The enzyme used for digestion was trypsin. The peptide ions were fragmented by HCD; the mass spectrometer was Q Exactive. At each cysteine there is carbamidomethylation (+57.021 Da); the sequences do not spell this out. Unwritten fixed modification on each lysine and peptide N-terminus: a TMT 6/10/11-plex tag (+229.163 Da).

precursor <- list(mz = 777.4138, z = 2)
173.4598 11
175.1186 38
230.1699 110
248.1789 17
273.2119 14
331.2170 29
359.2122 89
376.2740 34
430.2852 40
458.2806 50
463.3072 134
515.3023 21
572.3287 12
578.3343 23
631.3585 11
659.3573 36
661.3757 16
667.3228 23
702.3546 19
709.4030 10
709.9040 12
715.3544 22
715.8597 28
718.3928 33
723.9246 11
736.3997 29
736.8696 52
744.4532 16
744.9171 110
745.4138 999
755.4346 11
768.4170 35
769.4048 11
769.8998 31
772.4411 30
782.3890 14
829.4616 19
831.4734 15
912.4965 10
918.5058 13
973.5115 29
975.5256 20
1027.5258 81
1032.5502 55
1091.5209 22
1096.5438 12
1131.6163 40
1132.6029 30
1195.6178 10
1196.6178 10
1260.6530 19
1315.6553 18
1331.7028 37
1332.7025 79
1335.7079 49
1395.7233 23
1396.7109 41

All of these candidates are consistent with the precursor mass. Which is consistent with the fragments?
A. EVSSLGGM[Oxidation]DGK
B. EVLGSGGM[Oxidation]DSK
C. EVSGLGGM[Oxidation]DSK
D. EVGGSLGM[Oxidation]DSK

The answer is D. Matched b and y ion counts: 5 for A, 11 for B, 11 for C and 14 for D.

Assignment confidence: 99%
Fragment annotation:
| m/z | ion |
|---|---|
| 745.4138 | parent-CH4SO++ |
| 463.3072 | y2 |
| 230.1699 | whole tag |
| 359.2122 | b1 |
| 1027.5258 | b9-CH4SO |
| 1032.5502 | y9-CH4SO |
| 458.2806 | b2 |
| 1131.6163 | y10-CH4SO |
| 430.2852 | a2 |
| 659.3573 | b5 |
| 768.4170 | parent-H2O++ |
| 376.2740 | y1 |
| 718.3928 | y5-CH4SO |
| 772.4411 | b6 |
| 331.2170 | a1 |
| 578.3343 | y3 |
| 1091.5209 | b9 |
| 515.3023 | b3 |
| 975.5256 | y8-CH4SO |
| 829.4616 | b7 |
| 661.3757 | y4-CH4SO |
| 831.4734 | y6-CH4SO |
| 782.3890 | y5 |
| 918.5058 | y7-CH4SO |
| 572.3287 | b4 |
| 1096.5438 | y9 |
| 631.3585 | a5 |
| 1196.6178 | y10 isotope |
| 912.4965 | b8-CH4SO |
| 1195.6178 | y10 |